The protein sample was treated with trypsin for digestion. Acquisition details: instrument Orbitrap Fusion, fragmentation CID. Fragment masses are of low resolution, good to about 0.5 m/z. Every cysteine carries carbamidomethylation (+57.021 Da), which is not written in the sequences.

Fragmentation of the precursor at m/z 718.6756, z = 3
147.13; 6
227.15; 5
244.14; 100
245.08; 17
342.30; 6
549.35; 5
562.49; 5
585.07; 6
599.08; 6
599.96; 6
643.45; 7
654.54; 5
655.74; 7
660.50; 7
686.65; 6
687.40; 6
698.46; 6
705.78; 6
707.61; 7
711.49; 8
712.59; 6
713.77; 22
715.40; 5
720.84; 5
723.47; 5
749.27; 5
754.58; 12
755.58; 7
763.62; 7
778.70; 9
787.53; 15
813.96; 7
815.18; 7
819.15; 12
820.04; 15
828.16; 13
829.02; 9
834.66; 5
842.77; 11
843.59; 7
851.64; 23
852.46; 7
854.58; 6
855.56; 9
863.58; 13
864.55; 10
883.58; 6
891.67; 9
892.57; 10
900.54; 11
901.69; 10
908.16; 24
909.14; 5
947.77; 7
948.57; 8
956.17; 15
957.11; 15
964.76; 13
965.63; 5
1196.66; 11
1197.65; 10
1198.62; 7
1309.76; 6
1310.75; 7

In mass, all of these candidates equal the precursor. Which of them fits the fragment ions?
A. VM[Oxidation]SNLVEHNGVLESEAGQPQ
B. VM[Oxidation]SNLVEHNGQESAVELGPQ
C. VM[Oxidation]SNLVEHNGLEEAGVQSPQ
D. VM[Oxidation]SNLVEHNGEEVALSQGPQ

A, peptide VM[Oxidation]SNLVEHNGVLESEAGQPQ. Ion matches (b and y): 13 for A, 7 for B, 7 for C and 8 for D.

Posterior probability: 98%
Labelled peaks:
244.14  y2
956.17  b18++
828.16  b15++
863.58  b16++
754.58  b14-H2O++
819.15  b15-H2O++
1196.66  b11
1197.65  b11 13C
891.67  b17++
763.62  b14++
660.50  b6
599.08  b11++
147.13  y1
1309.76  b12
549.35  b10++
227.15  y2-NH3